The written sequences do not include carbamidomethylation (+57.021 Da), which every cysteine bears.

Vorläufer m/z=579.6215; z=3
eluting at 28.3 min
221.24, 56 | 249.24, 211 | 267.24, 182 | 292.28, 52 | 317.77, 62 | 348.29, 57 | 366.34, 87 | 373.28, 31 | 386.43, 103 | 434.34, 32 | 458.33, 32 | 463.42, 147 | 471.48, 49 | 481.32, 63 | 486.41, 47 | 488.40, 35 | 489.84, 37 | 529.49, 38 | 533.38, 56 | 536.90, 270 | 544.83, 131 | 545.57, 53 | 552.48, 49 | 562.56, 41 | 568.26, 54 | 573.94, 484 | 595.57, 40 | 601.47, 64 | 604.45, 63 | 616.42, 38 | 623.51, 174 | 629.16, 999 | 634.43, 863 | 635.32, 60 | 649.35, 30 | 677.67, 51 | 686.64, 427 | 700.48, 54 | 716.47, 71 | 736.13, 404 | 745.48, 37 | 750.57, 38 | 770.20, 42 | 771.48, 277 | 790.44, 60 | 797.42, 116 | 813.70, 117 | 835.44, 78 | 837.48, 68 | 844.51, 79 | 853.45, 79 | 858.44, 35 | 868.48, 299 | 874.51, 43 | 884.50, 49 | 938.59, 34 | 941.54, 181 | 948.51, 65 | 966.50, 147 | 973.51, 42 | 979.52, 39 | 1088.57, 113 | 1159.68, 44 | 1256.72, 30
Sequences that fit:
1. EHVDPAFGLHPYQAR [confident, 99%]
Theoretical neutral mass: 1735.8431 Da; Precursor mass error: -0.2 ppm; Explained intensity: 71%; Bond coverage: 10 of 14; Stretches of unproven order: P11-R15
Peak assignments: [(249.24, "b2-H2O"), (267.24, "b2"), (317.77, "y5²⁺"), (348.29, "b3-H2O"), (366.34, "b3"), (386.43, "y6²⁺"), (471.48, "y8²⁺"), (481.32, "b4"), (536.90, "y14³⁺"), (544.83, "y9²⁺"), (552.48, "b10²⁺"), (573.94, "prec-H2O³⁺"), (616.42, "y5-H2O"), (629.16, "y11²⁺"), (634.43, "y5"), (635.32, "y5 iso1"), (649.35, "b6"), (686.64, "y12²⁺"), (736.13, "y13²⁺"), (771.48, "y6"), (835.44, "b8-H2O"), (853.45, "b8"), (884.50, "y7"), (941.54, "y8"), (948.51, "b9-H2O"), (966.50, "b9"), (1088.57, "y9"), (1159.68, "y10"), (1256.72, "y11")]

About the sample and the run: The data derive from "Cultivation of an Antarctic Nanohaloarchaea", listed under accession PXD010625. Sample conditions: run type: fraction series; organism: Candidatus Nanohaloarchaeum antarcticus with Halorubrum lacusprofundi (enrichment co-culture); material: cells (whole cell protein extract); extract: SDS-PAGE gel slice, in-gel trypsin digest; fraction: gel slice 52-95 kDa. The protease here was trypsin. The instrument in this experiment was Orbitrap Fusion Lumos. Expect fragment mass errors of up to 0.5 m/z.